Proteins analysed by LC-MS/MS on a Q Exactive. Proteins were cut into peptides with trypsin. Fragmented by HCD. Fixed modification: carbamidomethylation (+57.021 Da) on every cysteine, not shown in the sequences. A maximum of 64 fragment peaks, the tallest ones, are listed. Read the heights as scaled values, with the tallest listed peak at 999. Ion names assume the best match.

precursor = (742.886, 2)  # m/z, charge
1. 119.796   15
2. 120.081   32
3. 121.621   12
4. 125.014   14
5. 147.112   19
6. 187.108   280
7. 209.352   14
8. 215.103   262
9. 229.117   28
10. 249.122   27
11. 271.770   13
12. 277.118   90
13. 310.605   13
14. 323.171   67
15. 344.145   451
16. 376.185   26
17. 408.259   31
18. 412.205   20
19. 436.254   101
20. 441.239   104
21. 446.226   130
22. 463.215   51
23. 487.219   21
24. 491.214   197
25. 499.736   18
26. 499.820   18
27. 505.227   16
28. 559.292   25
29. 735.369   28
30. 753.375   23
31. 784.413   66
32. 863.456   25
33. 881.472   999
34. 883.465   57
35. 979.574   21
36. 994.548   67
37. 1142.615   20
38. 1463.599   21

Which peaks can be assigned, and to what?
120.081 -> immonium F; 147.112 -> y1+; 187.108 -> a2+; 215.103 -> b2+; 229.117 -> int(VE); 249.122 -> int(EF-CO); 277.118 -> int(EF); 323.171 -> int(PPQ); 344.145 -> b3+; 376.185 -> int(VEF); 436.254 -> int(LPPQ); 441.239 -> y8++; 446.226 -> y4+; 463.215 -> a4+; 491.214 -> b4+; 784.413 -> y7+; 863.456 -> y8-H2O+; 881.472 -> y8+; 994.548 -> y9+

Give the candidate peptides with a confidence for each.
- DVEFLPPQLPSDK, 0.99